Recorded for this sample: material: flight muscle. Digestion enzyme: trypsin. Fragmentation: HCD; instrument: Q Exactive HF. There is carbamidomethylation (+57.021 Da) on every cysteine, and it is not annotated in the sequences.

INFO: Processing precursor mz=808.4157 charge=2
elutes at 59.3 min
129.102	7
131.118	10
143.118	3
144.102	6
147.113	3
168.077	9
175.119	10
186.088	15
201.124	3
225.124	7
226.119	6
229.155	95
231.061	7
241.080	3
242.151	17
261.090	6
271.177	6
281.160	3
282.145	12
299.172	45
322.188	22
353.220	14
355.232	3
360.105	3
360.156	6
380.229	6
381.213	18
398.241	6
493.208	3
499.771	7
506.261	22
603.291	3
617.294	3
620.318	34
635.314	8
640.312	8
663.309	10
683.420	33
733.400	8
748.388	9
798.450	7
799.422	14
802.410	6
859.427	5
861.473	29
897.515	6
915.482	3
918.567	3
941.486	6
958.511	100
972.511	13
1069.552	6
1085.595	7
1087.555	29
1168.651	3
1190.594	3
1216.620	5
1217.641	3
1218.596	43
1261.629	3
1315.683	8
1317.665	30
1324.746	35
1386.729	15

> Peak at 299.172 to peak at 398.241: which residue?
The match is valine (V): gap 99.069, residue mass 99.068.

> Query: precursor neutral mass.
Mass (neutral) 1614.817 Da, computed as (m/z − 1.00728) × 2.

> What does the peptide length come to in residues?
14 amino acid residues.

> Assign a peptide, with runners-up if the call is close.
* QGIVMEPQLPSNFR - 99%

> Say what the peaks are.
175.12,y1 +R
322.19,y2 +F
620.32,y5 +PSN
733.40,y6 +L
958.51,y8 +PQ
1087.56,y9 +E
1218.60,y10 +M
1317.67,y11 +V
186.09,b2 +QG
299.17,b3 +I
398.24,b4 +V
603.29,y5-NH3
941.49,y8-NH3
1069.55,y9-H2O
168.08,b2-H2O
281.16,b3-H2O
282.15,b3-NH3
380.23,b4-H2O
381.21,b4-NH3
640.31,b6-H2O
271.18,a3
226.12,internal PQ
242.15,internal QL
261.09,internal ME

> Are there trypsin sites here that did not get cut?
The peptide contains none.

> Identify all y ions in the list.
y1, y2, y5, y6, y8, y9, y10 and y11.

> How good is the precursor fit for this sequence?
The calculated m/z is 808.4167, so the error is -1.2 ppm.